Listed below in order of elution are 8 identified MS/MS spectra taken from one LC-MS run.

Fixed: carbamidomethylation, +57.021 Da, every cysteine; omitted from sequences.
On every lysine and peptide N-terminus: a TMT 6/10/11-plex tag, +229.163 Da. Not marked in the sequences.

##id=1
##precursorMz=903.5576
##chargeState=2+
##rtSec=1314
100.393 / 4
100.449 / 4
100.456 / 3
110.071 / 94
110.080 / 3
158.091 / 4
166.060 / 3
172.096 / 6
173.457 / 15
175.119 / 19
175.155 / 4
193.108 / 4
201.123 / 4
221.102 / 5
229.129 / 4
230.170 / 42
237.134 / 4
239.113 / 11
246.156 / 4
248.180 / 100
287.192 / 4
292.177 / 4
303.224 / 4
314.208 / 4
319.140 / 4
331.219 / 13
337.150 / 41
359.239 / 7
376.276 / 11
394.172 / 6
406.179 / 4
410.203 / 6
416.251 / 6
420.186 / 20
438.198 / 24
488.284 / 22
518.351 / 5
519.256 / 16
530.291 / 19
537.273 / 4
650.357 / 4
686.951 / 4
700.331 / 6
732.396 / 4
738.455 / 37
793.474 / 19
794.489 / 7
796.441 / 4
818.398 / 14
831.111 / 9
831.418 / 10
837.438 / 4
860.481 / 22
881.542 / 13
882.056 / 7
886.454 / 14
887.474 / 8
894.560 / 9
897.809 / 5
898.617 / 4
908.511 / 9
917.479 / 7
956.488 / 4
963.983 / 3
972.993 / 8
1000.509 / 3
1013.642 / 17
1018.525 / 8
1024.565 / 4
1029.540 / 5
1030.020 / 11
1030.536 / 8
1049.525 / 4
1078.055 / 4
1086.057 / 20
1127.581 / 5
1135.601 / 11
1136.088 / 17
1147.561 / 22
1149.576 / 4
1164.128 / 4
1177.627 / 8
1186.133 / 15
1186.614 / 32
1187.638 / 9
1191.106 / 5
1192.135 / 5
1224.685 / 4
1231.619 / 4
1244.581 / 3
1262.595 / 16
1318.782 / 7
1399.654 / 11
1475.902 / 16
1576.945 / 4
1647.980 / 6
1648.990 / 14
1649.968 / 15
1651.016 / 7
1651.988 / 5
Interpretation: TPLKDGFAAAK - 90%
Molecular formula: C75[13C]12H143N16[15N]3O21
Calculated mass: 1805.1020 Da
Error: -0.7 ppm
Fragment annotation: tag ion at 230.17, y10++ at 738.46, y6 at 793.47, b5 at 1013.64, y10 at 1475.90, b1 at 331.22, y1 at 376.28, y7 at 908.51, parent-H2O++ at 894.56, y3 at 518.35, b4 at 898.62, a1 at 303.22

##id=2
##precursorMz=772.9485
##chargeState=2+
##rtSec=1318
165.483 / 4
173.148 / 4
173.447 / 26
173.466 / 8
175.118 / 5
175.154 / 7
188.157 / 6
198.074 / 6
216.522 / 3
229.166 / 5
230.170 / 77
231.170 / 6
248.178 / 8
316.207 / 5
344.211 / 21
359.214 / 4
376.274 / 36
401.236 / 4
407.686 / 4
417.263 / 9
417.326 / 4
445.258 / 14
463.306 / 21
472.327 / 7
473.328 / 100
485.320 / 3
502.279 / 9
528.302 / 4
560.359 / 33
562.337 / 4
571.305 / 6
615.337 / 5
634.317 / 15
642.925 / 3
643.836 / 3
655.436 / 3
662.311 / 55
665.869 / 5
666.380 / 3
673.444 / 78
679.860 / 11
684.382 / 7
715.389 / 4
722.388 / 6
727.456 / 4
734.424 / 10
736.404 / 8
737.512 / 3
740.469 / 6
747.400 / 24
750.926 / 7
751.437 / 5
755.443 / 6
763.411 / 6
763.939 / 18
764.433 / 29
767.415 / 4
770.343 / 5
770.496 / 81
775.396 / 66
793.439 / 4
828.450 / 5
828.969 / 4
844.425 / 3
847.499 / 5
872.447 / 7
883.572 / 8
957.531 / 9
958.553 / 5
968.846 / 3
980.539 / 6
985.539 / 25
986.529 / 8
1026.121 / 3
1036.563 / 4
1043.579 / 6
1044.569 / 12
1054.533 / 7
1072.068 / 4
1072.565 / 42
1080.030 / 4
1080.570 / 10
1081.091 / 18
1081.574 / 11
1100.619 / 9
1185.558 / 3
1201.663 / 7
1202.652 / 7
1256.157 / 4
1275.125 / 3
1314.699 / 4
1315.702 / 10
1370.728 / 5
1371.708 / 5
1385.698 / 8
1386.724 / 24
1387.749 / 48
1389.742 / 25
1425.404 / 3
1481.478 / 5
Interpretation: NTGCLPLSPK - 99%
Molecular formula: C62[13C]8H119N15[15N]2O19S
Calculated mass: 1543.8798 Da
Error: +1.7 ppm
Fragment annotation: y2 at 473.33, y5 at 770.50, y4 at 673.44, tag ion at 230.17, b5 at 775.40, b4 at 662.31, b8 at 1072.57, y1 at 376.27, y3 at 560.36, parent-NH3++ at 764.43, b7 at 985.54, a5 at 747.40, b1 at 344.21, parent-H2O++ at 763.94, a4 at 634.32, b2 at 445.26, a8 at 1044.57, y8 at 1100.62, a7 at 957.53, a2 at 417.26, b3 at 502.28, y6 at 883.57, y9 at 1201.66, b6 at 872.45, y4-H2O at 655.44

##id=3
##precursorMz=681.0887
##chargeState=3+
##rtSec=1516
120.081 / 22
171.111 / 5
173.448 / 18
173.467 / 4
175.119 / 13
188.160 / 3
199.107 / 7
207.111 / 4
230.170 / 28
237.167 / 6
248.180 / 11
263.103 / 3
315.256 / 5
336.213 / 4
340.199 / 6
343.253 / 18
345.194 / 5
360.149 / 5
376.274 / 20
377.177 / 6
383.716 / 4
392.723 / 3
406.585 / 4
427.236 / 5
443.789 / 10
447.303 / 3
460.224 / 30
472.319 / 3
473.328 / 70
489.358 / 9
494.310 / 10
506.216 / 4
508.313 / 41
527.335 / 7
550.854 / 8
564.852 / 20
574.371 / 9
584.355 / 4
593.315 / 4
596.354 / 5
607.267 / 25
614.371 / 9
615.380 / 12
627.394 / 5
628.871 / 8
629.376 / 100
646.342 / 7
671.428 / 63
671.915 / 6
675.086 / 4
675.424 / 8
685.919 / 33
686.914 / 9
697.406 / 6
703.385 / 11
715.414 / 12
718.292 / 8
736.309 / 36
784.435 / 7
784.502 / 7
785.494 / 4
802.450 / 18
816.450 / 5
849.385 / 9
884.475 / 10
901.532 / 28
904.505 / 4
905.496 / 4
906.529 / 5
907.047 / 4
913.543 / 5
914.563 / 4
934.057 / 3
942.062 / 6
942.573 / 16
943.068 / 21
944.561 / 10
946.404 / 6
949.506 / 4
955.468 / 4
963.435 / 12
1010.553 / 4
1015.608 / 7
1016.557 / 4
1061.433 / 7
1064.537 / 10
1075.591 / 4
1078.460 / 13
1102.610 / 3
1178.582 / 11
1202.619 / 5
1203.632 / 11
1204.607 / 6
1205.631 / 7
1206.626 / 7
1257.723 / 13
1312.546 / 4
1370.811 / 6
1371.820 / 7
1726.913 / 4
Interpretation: GKIEEIELPTPK - 99%
Molecular formula: C85[13C]12H164N17[15N]3O26
Calculated mass: 2040.2439 Da
Error: +0.2 ppm
Fragment annotation: b7++ at 629.38, y2 at 473.33, y4 at 671.43, b5++ at 508.31, b8++ at 685.92, tag ion at 230.17, y1 at 376.27, b6++ at 564.85, b7 at 1257.72, b4++ at 443.79, y3 at 574.37, parent-NH3+++ at 675.42, b8 M+1 at 1371.82, y5 at 784.50, b5 at 1015.61, b8 at 1370.81, y2++ at 237.17, y6 at 913.54, y4++ at 336.21, parent-H2O+++ at 675.09

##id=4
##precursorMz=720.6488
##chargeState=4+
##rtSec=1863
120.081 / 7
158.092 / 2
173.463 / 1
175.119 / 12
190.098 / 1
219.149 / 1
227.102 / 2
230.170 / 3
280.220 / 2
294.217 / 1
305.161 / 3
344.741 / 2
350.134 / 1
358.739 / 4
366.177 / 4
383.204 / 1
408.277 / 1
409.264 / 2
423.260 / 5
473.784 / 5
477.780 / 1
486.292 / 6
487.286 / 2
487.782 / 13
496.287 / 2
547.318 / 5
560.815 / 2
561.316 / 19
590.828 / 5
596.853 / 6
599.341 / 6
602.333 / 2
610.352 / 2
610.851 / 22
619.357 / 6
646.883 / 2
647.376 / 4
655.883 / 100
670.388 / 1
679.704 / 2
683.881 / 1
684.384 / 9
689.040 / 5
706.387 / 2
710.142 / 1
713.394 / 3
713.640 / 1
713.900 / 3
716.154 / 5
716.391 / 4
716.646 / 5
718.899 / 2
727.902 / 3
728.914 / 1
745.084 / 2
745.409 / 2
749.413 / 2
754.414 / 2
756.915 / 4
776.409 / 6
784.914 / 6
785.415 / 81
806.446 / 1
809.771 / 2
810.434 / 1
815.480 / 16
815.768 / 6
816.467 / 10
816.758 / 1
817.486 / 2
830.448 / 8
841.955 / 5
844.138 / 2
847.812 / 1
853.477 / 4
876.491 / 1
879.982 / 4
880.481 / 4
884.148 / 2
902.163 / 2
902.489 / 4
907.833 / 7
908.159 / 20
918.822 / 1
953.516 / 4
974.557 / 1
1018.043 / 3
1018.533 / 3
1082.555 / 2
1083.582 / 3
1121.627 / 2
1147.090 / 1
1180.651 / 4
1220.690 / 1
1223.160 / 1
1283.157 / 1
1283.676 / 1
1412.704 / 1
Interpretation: KEEEFVFSDIPERPVPSLFR - 99%
Molecular formula: C128[13C]8H209N29[15N]2O37
Calculated mass: 2878.5635 Da
Error: +0.9 ppm
Fragment annotation: y11++ at 655.88, b9++ at 785.42, b6++ at 610.85, b5++ at 561.32, y7 at 815.48, b4++ at 487.78, y1 at 175.12, b7++ at 684.38, y14++ at 830.45, Imm-F at 120.08, b17+++ at 815.77, b9-H2O++ at 776.41, y10++ at 599.34, y8++ at 486.29, y5 at 619.36, b3++ at 423.26, y10-NH3++ at 590.83, b13+++ at 689.04, parent-H2O++++ at 716.15, b10++ at 841.96, parent-NH3++++ M+1 at 716.65, y15++ M+1 at 880.48, b2++ at 358.74, y16++ at 953.52, y11-NH3++ at 647.38, y10-NH3 at 1180.65, y13++ at 756.92, b19+++ at 902.49, b18+++ at 853.48, parent-NH3++++ at 716.39, y15++ at 879.98, b8++ at 727.90, tag ion at 230.17, y2-NH3 at 305.16, y12++ M+1 at 713.90, y12++ at 713.39, y17++ at 1018.04, b15+++ at 754.41, y1-NH3 at 158.09, y18++ at 1082.56, y11-H2O++ at 646.88, internal-IPER at 496.29, internal-PE at 227.10, b5 at 1121.63, b8-H2O++ at 718.90, y5-NH3 at 602.33, b1++ at 294.22, b4 at 974.56, b6 at 1220.69, internal-FSD at 350.13, y19++ at 1147.09, y8-NH3++ at 477.78, internal-PER at 383.20, b17++ at 1223.16

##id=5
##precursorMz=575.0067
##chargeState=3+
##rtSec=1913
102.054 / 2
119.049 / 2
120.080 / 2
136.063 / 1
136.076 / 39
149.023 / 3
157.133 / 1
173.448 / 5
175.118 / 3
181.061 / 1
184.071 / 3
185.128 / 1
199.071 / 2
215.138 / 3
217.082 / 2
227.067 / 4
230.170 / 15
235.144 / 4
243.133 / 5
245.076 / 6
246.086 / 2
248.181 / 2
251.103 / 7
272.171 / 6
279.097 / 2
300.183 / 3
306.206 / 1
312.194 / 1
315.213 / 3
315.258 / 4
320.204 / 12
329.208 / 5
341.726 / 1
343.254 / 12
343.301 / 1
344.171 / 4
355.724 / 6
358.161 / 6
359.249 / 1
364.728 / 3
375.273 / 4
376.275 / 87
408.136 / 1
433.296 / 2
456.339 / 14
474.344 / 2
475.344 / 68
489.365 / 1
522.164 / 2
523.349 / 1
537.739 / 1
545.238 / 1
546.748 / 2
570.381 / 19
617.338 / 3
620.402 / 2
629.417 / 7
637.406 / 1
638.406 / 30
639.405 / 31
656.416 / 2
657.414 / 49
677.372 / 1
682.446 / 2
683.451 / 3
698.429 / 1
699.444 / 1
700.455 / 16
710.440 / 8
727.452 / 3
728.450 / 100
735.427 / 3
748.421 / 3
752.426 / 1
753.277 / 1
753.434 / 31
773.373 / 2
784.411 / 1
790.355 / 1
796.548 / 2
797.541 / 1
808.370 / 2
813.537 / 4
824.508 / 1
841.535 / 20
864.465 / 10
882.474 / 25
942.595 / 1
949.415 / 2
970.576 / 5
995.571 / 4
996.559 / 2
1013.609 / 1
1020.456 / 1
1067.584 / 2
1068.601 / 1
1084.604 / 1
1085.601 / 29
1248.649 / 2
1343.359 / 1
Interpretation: LINSAIEDYVK - 99%
Molecular formula: C73[13C]8H133N15[15N]2O23
Calculated mass: 1721.9969 Da
Error: +0.8 ppm
Fragment annotation: b5 at 728.45, y1 at 376.28, y2 at 475.34, b4 at 657.41, Imm-Y at 136.08, y4 at 753.43, b4-H2O at 639.41, y3 at 638.41, b8 at 1085.60, y5 at 882.47, b6 at 841.54, b3 at 570.38, a5 at 700.46, tag ion at 230.17, b2 at 456.34, b1 at 343.25, y5-H2O at 864.47, b5-H2O at 710.44, internal-DY-CO at 251.10, a4 at 629.42, internal-IED at 358.16, internal-ED at 245.08, internal-IE at 243.13, b7 at 970.58, internal-ED-H2O at 227.07, a1 at 315.26, a6 at 813.54, internal-IE-CO at 215.14, y4-H2O at 735.43, b8-H2O at 1067.58, Imm-E at 102.05, internal-DY at 279.10, internal-ED-CO at 217.08, y1-NH3 at 359.25, internal-AI-CO at 157.13, b6-NH3 at 824.51, internal-AI at 185.13

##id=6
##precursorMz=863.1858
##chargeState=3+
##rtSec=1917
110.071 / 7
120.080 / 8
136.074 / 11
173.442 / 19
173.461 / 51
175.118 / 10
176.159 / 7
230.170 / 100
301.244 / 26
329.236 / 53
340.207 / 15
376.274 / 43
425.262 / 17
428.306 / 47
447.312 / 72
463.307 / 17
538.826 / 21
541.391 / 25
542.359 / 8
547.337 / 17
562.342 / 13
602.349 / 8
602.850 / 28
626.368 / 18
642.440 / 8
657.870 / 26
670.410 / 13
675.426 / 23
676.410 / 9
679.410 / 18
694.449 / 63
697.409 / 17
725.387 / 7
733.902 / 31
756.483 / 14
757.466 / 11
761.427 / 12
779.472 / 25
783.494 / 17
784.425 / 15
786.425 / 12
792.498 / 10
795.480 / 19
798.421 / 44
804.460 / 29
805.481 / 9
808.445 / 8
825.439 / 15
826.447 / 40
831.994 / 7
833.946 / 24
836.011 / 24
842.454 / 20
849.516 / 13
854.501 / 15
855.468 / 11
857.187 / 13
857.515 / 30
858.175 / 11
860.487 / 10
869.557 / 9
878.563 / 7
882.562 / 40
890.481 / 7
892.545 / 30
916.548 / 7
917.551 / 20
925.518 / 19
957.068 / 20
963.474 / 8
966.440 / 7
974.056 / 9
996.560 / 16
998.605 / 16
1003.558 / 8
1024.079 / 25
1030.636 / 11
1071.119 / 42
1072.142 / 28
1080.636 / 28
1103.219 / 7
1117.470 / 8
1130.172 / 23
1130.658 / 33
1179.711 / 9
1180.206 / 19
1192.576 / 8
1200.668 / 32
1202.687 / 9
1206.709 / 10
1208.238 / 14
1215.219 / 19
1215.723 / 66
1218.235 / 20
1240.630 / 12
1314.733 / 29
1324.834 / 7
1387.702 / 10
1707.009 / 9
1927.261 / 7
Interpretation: VVITNLESDKLIELDAK - 99%
Molecular formula: C108[13C]12H206N23[15N]3O35
Calculated mass: 2586.5453 Da
Error: -3.7 ppm
Fragment annotation: tag ion at 230.17, y2 at 447.31, y8++ at 694.45, b1 at 329.24, b2 at 428.31, y1 at 376.27, b15++ at 1071.12, b9 at 1200.67, b12++ at 892.55, parent-NH3+++ at 857.52, y5 at 804.46, y15++ at 1080.64, a1 at 301.24, y14++ at 1024.08, b10++ at 779.47, b3 at 541.39, b11++ at 836.01, y4 at 675.43, y16++ at 1130.17, y6 at 917.55, b13++ at 957.07, y10++ at 795.48, b7 at 998.61, b5 at 756.48, parent-H2O+++ at 857.19, y3 at 562.34, y7 at 1030.64, b6 at 869.56, b4 at 642.44, y12++ at 916.55

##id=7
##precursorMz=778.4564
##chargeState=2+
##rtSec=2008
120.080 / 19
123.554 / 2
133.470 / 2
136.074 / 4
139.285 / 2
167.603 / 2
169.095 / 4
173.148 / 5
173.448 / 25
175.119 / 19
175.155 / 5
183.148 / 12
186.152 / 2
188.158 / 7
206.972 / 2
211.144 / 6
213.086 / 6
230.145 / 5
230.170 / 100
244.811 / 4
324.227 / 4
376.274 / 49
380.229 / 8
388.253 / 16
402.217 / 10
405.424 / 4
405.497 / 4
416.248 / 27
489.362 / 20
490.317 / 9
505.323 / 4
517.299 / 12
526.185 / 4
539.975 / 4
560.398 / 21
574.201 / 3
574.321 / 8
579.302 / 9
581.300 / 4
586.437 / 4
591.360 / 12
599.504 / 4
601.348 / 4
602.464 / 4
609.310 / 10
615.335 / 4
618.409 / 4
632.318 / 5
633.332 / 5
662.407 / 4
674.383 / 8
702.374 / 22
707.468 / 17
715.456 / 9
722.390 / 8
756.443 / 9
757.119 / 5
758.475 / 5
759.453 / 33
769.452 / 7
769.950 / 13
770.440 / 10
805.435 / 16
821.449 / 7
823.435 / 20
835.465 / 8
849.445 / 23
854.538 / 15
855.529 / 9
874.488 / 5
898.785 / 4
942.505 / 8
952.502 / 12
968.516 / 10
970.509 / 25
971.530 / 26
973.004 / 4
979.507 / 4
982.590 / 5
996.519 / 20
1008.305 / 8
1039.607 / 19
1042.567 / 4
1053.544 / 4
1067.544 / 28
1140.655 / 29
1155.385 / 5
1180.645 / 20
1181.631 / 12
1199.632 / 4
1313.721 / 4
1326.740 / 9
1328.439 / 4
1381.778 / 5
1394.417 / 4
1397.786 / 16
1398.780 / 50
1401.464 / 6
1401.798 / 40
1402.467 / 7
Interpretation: WTGQFFALK - 99%
Molecular formula: C71[13C]8H116N14[15N]2O16
Calculated mass: 1554.8964 Da
Error: +1.2 ppm
Fragment annotation: tag ion at 230.17, y1 at 376.27, y8 at 1140.66, b7 at 1067.54, b1 at 416.25, b5 at 849.45, b4 at 702.37, y3 at 560.40, y2 at 489.36, b8 at 1180.65, b6 at 996.52, y7 at 1039.61, Imm-F at 120.08, y4 at 707.47, a1 at 388.25, y5 at 854.54, parent-NH3++ at 769.95, b2 at 517.30, a6 at 968.52, b3 at 574.32, a4 at 674.38, a5 at 821.45, parent-H2O++ at 769.45, y6 at 982.59, b6-NH3 at 979.51

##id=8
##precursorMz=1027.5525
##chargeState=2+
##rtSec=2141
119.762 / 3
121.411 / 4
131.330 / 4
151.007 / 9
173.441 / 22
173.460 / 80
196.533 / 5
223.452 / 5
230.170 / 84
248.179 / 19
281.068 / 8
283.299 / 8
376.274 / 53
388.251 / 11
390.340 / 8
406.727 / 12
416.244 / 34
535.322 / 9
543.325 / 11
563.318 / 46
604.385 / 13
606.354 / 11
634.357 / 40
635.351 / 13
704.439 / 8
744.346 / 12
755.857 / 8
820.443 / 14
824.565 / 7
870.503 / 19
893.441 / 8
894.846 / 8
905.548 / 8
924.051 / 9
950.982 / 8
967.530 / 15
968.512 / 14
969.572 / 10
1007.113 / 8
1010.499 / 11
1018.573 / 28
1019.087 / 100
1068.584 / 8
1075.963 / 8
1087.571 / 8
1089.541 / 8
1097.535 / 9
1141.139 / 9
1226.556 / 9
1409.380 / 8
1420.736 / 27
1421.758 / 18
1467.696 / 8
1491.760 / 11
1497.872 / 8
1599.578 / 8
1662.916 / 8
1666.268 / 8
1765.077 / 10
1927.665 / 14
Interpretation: WFAPLNEFSELDK - 99%
Molecular formula: C92[13C]8H146N18[15N]2O26
Calculated mass: 2053.0926 Da
Error: -1.1 ppm
Fragment annotation: tag ion at 230.17, y1 at 376.27, b2 at 563.32, b3 at 634.36, b1 at 416.24, y10 at 1420.74, y6 at 967.53, y3 at 604.39, a1 at 388.25, a3 at 606.35, y11 at 1491.76, a2 at 535.32, b7 at 1087.57

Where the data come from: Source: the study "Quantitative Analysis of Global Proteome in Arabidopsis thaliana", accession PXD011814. The sample was prepared from Arabidopsis thaliana. Quantitative proteomics of Arabidopsis thaliana seedlings comparing the gr1 mutant with wild type. Samples were TMT 6-plex labelled, pooled and fractionated by high pH reverse-phase HPLC, so each run is one fraction of the mixed sample. Sample conditions: material: seedling. The digestion used trypsin. Instrument and fragmentation method: Q Exactive, HCD.